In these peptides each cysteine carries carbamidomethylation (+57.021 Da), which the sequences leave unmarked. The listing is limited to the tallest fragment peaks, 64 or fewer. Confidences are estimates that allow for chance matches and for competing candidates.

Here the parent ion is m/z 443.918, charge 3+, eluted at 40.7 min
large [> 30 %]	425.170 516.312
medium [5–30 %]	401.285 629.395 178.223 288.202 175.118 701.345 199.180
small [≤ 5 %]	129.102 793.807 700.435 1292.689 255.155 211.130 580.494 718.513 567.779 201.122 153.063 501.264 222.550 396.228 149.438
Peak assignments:
y1: 175.118
y2: 288.202
y3: 401.285
b5: 501.264
y4: 516.312
y5: 629.395
y6: 700.435
b7: 701.345
Best candidate: GKSVEEALDILR (0.99)
Chemical formula: C57H100N16O20
Calculated monoisotopic mass: 1328.7300 Da
Share of listed intensity explained: 38%
Cleavages seen: 7 of 11
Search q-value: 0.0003
Protein match: Large ribosomal subunit protein uL22 (rplV, A0QSD6)
Protein positions: 33-44
Taxon: Mycolicibacterium smegmatis
Precursor neutral mass: 1328.732 Da
Order taken from the database: G1-E5

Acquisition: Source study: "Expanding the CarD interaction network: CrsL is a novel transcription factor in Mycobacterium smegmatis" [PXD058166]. The material is from Mycolicibacterium smegmatis. Sample conditions: material: cells; genotype: wild type (untagged); time: stationary phase (24 h); medium: Middlebrook 7H9 with 0.2% glycerol and 0.05% Tween 80; extract: anti-FLAG immunoprecipitation eluate. Proteins were proteolysed with trypsin. Instrument: Orbitrap Fusion Lumos (fragmentation by HCD).